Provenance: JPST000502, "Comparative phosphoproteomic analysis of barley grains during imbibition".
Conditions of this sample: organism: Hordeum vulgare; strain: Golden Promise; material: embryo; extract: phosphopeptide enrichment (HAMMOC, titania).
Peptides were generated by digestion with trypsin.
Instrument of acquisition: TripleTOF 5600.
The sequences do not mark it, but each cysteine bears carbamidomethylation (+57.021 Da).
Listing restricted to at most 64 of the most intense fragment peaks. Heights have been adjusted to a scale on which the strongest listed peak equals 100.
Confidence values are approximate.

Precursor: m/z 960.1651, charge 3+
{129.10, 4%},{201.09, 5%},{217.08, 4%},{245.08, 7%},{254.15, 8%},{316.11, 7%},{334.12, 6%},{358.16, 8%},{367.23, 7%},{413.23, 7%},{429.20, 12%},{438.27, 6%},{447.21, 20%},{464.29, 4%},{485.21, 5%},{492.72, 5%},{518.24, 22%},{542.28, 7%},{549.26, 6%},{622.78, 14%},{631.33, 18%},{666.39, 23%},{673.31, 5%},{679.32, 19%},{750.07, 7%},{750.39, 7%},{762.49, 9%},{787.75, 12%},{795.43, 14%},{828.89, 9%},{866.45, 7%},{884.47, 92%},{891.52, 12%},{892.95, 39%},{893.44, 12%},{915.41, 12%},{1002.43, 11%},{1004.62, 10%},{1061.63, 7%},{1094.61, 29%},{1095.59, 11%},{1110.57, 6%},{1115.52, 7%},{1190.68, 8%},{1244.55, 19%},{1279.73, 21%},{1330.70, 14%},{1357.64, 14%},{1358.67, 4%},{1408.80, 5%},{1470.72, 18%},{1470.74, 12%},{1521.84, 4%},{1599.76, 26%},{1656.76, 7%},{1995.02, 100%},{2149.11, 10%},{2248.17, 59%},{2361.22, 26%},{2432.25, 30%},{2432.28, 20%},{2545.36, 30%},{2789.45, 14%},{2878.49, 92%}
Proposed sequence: M(+15.99)SHISTGGGASLELLEGKPLPGVLALDEA
Confidence: very strong, 99%
Molecular formula: C125H208N32O43S
Matched intensity: 80%
Bond coverage: 18 of 28
Measured neutral mass: 2877.473 Da
Ion assignments:
  1995.02 b(20)
  2878.49 precursor
  884.47 y(9)
  2248.17 b(23)
  892.95 b(18)²⁺
  2545.36 b(26)
  1094.61 y(11)
  1599.76 b(16)
  2361.22 b(24)
  518.24 y(5)
  1279.73 y(13)
  447.21 y(4)
  2432.28 b(25)
  679.32 b(14)²⁺
  1244.55 b(13)
  1470.72 b(15)
  631.33 y(6)
  2789.45 b(28)
  1330.70 b(27)²⁺
  622.78 b(13)²⁺
  1357.64 b(14)
  429.20 y(4)-H2O
  915.41 b(10)
  1002.43 b(11)
  2149.11 b(22)
  828.89 b(17)²⁺
  254.15 internal-PGV
  358.16 internal-LDE
  1115.52 b(12)
  866.45 y(9)-H2O
  367.23 internal-LPGV
  245.08 internal-DE
  316.11 y(3)-H2O
  1656.76 b(17)
  334.12 y(3)
  549.26 b(12)-H2O²⁺
  201.09 y(2)-H2O
  485.21 b(4)
  492.72 b(11)-H2O²⁺
  464.29 internal-PLPGV
  1521.84 y(15)
  217.08 internal-DE-CO